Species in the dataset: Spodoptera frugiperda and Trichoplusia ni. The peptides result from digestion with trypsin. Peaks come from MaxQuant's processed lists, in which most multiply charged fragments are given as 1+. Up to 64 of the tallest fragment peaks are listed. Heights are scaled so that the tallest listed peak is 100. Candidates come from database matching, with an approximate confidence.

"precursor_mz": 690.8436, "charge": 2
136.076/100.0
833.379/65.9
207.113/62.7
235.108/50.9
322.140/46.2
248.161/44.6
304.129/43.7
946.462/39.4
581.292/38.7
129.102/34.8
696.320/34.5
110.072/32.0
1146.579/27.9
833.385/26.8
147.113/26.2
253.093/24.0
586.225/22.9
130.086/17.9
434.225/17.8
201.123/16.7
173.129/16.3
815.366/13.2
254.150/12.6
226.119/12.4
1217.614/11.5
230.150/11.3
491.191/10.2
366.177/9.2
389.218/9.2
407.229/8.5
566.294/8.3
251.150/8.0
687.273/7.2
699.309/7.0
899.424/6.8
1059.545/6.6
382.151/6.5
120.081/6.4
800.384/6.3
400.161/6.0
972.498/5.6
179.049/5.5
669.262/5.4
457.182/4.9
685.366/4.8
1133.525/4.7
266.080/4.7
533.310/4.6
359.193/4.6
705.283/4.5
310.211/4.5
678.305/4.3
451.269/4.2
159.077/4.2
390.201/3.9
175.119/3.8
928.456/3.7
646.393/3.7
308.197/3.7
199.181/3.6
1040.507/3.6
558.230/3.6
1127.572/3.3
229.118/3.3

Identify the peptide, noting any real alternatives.
YASLIHDFGETK, 99%

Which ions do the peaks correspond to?
ion	m/z
y1 +K	147.11
y2 +T	248.16
y4 +GE	434.23
y5 +F	581.29
y6 +D	696.32
y7 +H	833.38
y8 +I	946.46
y9 +L	1059.55
y10 +S	1146.58
y11 +A	1217.61
b2 +YA	235.11
b3 +S	322.14
b6 +LIH	685.37
b10	1133.53
y1-H2O	129.10
y1-NH3	130.09
y2-H2O	230.15
y3-H2O	359.19
y6-H2O	678.31
y7-H2O	815.37
y8-H2O	928.46
b3-H2O	304.13
a2	207.11
internal-AS	159.08
internal-SL-CO	173.13
internal-SL	201.12
internal-IH	251.15
internal-HD	253.09
internal-IHD	366.18
internal-HDF	400.16
internal-SLIH	451.27
internal-HDFG	457.18
immonium H	110.07
immonium F	120.08
immonium Y	136.08

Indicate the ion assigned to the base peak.
m/z 136.076 corresponds to immonium Y, i.e. the immonium ion of tyrosine.

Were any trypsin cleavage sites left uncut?
No missed cleavages.